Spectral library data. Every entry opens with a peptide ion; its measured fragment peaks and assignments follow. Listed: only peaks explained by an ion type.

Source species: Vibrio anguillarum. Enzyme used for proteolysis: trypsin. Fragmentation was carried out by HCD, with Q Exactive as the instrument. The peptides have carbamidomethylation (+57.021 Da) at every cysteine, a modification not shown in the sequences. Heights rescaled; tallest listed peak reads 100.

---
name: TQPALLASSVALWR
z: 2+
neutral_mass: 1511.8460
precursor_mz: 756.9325
msms:
  159.092: 8  # Imm-W
  175.119: 39  # y1
  202.119: 8  # a2
  212.103: 13  # b2-H2O
  230.114: 96  # b2
  282.181: 100  # int(PAL)
  344.172: 9  # y2-NH3
  361.198: 10  # y2
  395.266: 18  # int(PALL)
  398.204: 7  # b4
  466.303: 9  # int(PALLA)
  474.283: 7  # y3
  545.320: 10  # y4
  644.388: 7  # y5
  731.420: 14  # y6
  818.452: 34  # y7
  889.489: 59  # y8
  1002.574: 34  # y9
  1115.657: 15  # y10
  1186.702: 7  # y11
  1283.748: 38  # y12
Reliability: 0.99

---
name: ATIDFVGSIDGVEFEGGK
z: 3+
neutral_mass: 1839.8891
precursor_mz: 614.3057
msms:
  129.102: 98  # y1-H2O
  130.086: 29  # y1-NH3
  145.061: 14  # int(GS)
  145.097: 32  # a2
  147.113: 47  # y1
  155.082: 13  # b2-H2O
  157.098: 18  # int(VG)
  159.077: 7  # int(EG-CO)
  173.092: 38  # b2
  173.129: 30  # int(SI-CO)
  183.113: 8  # int(SI-H2O)
  187.072: 16  # int(EG)
  187.145: 19  # int(TI-CO)
  197.129: 8  # int(TI-H2O)
  201.124: 37  # int(SI)
  204.135: 19  # y2
  215.140: 15  # int(TI)
  229.119: 44  # int(ID)
  235.108: 34  # int(DF-CO)
  244.130: 14  # y3-NH3
  249.124: 14  # int(EF-CO)
  259.109: 16  # int(EF-H2O)
  261.156: 100  # y3
  263.103: 38  # int(DF)
  268.166: 23  # b3-H2O
  272.125: 16  # int(DGV)
  277.119: 14  # int(EF)
  286.140: 12  # int(IDG)
  330.167: 14  # int(TID)
  372.188: 38  # y4-H2O
  373.172: 13  # y4-NH3
  376.187: 25  # int(IDF)
  383.193: 7  # y7^2
  390.199: 45  # y4
  401.205: 18  # b4
  530.265: 7  # b5-H2O
  537.268: 54  # y5
  548.273: 12  # b5
  648.302: 26  # y6-H2O
  666.310: 74  # y6
  822.399: 29  # y8
  937.426: 39  # y9
Reliability: 0.99

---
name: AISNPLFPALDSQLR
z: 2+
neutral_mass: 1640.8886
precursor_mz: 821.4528
msms:
  120.081: 26  # Imm-F
  141.102: 5  # int(PA-CO)
  157.134: 38  # a2
  169.097: 8  # int(PA)
  175.119: 19  # y1
  183.149: 25  # int(PL-CO)
  185.129: 25  # b2
  201.124: 4  # int(IS)
  202.082: 12  # int(SN)
  211.144: 37  # int(PL)
  212.103: 5  # int(NP)
  242.150: 4  # int(QL)
  254.150: 7  # b3-H2O
  272.161: 6  # b3
  281.125: 4  # int(SNP-H2O)
  282.181: 7  # int(PAL)
  299.135: 8  # int(SNP)
  325.187: 8  # int(NPL)
  358.212: 11  # int(PLF)
  368.194: 6  # b4-H2O
  369.177: 7  # b4-NH3
  386.205: 4  # b4
  397.210: 4  # int(PALD)
  412.220: 5  # int(ISNP)
  429.250: 8  # int(LFPA)
  450.252: 7  # y8^2
  466.229: 12  # b5-NH3
  483.258: 4  # b5
  503.294: 29  # y4
  523.786: 5  # y9^2
  618.322: 6  # y5
  731.407: 4  # y6
  899.495: 100  # y8
  1046.564: 25  # y9
  1159.650: 6  # y10
  1256.701: 17  # y11
Reliability: 0.99